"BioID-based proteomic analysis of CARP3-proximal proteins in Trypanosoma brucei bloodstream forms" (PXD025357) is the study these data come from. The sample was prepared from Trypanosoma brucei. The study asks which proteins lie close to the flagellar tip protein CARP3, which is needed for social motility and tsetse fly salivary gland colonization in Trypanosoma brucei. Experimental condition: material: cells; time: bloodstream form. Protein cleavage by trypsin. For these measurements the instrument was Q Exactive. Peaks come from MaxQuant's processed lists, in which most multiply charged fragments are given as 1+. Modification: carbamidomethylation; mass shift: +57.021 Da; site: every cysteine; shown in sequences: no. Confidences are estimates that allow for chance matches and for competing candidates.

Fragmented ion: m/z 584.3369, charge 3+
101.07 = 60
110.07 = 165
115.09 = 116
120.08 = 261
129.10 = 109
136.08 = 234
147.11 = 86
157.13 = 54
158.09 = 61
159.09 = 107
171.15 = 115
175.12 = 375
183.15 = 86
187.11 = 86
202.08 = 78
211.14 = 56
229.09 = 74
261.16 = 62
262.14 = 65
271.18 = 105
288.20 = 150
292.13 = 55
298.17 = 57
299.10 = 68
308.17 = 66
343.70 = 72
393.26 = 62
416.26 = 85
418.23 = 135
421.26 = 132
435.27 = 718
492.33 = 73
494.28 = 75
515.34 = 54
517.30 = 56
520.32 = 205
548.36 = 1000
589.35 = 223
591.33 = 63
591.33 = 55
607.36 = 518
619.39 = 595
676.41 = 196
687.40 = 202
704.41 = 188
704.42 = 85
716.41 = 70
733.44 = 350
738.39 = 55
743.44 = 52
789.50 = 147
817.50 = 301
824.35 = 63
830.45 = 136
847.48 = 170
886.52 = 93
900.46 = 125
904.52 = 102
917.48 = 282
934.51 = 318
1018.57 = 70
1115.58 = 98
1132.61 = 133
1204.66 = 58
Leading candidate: IGLHVSPLSNNALFLR
ID confidence: 99%
Mods: none | Calculated monoisotopic mass: 1749.9890 Da | Matched intensity: 77% | From protein: AMP deaminase (Tb09.211.1320, Q38E23) | Residues: 1131-1146 | Neutral mass: 1749.989 Da | Residues the ladder does not order: I1-H4
Explained peaks: y1 175.12, y2 288.20, y3 435.27, y4 548.36, y5 619.39, y6 733.44, y7 847.48, y8 934.51, b4 421.26, b5 520.32, b6 607.36, b7 704.41, b8 817.50, b9 904.52, b10 1018.57, b11 1132.61, y1-NH3 158.09, y2-NH3 271.18, y6-NH3 716.41, y7-NH3 830.45, y8-NH3 917.48, b6-H2O 589.35, b7-H2O^2+ 343.70, b9-H2O 886.52, b11-NH3 1115.58, a4 393.26, a5 492.33, a7 676.41, a8 789.50, internal-PL-CO 183.15, internal-VS 187.11, internal-SN 202.08, internal-PL 211.14, internal-NN 229.09, internal-LF 261.16, internal-GLH 308.17, immonium H 110.07, immonium F 120.08